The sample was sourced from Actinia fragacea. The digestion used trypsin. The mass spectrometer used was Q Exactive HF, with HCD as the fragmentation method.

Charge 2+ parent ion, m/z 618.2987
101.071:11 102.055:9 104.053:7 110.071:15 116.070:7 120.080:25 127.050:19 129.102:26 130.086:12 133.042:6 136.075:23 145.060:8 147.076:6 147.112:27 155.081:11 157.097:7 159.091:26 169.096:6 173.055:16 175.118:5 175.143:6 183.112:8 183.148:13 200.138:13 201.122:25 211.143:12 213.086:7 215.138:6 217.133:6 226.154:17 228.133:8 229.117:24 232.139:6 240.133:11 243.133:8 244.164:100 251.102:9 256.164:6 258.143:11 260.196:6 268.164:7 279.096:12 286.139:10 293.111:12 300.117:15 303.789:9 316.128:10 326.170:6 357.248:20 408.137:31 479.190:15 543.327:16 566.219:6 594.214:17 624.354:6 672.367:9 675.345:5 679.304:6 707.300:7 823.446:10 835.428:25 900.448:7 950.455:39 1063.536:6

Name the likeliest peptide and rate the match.
GDIDYEWLPK (99%)

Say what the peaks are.
imm. E 102.055, y1-H2O 129.102, y1-NH3 130.086, imm. Y 136.075, a2 145.060, y1 147.112, imm. W 159.091, b2 173.055, y2-H2O 226.154, y2 244.164, a3 258.143, b3 286.139, y3 357.248, int. DYE 408.137, int. YEW 479.190, y4 543.327, int. DYEW 594.214, y5 672.367, y6 835.428, y7 950.455, y8 1063.536

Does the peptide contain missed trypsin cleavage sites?
Missed cleavages: none.